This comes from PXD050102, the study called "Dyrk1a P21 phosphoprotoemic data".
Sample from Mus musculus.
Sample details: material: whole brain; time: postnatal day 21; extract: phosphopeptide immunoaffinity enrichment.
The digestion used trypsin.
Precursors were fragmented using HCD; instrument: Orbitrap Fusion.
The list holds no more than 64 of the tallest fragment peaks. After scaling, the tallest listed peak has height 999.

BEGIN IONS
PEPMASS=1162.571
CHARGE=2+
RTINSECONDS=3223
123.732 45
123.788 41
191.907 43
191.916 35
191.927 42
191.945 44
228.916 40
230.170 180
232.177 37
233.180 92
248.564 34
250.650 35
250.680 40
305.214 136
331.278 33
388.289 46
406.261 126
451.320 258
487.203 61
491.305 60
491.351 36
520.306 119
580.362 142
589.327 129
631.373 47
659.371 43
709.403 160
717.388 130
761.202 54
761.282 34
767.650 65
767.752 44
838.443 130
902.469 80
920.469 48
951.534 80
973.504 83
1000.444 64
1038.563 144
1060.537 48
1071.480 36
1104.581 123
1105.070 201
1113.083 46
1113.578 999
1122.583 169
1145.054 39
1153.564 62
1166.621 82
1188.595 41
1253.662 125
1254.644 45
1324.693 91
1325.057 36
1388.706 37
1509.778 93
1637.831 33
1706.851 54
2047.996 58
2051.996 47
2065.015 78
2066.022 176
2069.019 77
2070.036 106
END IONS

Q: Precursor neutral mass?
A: 2323.127 Da, the result of (m/z minus 1.00728) times 2.

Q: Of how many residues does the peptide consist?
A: Its length is 15 residues.

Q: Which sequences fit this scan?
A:
- [TMTpro]-TNS[Phospho]QGQASQSLEEEK[TMTpro] (99%)

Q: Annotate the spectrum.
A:
| m/z | ion |
|---|---|
| 305.214 | tag ion |
| 406.261 | b1 |
| 451.320 | y1 |
| 520.306 | b2 |
| 580.362 | y2 |
| 589.327 | b3-H3PO4 |
| 709.403 | y3 |
| 717.388 | b4-H3PO4 |
| 838.443 | y4 |
| 902.469 | b6-H3PO4 |
| 951.534 | y5 |
| 973.504 | b7-H3PO4 |
| 1000.444 | b6 |
| 1038.563 | y6 |
| 1060.537 | b8-H3PO4 |
| 1071.480 | b7 |
| 1113.578 | parent-H3PO4++ |
| 1153.564 | parent-H2O++ |
| 1166.621 | y7 |
| 1188.595 | b9-H3PO4 |
| 1253.662 | y8 |
| 1324.693 | y9 |
| 1388.706 | b11-H3PO4 |
| 1509.778 | y11 |
| 1637.831 | y12 |
| 1706.851 | y13-H3PO4 |

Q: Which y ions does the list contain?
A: y1, y2, y3, y4, y5, y6, y7, y8, y9, y11 and y12.